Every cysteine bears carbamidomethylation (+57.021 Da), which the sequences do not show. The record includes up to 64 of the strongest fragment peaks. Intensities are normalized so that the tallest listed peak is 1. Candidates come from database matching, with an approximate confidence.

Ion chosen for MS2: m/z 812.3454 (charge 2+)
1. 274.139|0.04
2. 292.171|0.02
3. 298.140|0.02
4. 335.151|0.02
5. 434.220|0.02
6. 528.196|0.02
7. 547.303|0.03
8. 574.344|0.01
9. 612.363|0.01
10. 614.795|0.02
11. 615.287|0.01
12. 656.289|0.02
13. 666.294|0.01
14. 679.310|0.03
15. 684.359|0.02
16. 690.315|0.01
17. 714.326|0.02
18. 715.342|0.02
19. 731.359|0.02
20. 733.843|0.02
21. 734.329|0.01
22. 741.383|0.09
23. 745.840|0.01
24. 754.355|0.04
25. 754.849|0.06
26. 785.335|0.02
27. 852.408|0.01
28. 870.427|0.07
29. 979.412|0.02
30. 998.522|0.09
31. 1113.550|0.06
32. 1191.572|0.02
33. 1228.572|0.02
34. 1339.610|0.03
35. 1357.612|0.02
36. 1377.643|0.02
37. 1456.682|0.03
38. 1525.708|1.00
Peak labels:
| m/z | ion |
|---|---|
| 335.151 | y2 |
| 434.220 | y3 |
| 547.303 | y4 |
| 684.359 | y5 |
| 741.383 | y6 |
| 870.427 | y7 |
| 998.522 | y8 |
| 1113.550 | y9 |
| 1228.572 | y10 |
| 614.795 | y10++ |
| 1357.612 | y11 |
| 679.310 | y11++ |
| 1456.682 | y12 |
| 852.408 | y7-H2O |
| 1339.610 | y11-H2O |
| 298.140 | b3-H3PO4 |
| 528.196 | b5-H3PO4 |
| 656.289 | b6-H3PO4 |
| 785.335 | b7-H3PO4 |
| 979.412 | b9-H3PO4 |
| 1191.572 | b11-H3PO4 |
Proposed peptides:
#1 S(ph)VEDDKEGHLVCR | 0.99
PTMs: phosphorylation on S1
Theoretical neutral mass: 1622.6760 Da
Matched intensity: 34%
Backbone bonds with an ion: 11 of 12
From protein: Dual specificity protein kinase CLK3 (CLK3, P49761)
Protein positions: 135-147
Neutral mass: 1622.676 Da

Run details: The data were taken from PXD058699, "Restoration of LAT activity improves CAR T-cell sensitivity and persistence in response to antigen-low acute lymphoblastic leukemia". Derived from Homo sapiens. Protease used: trypsin. The measurements were made on Q Exactive HF-X. Fragment peaks have been charge-reduced to 1+ wherever their charge could be determined.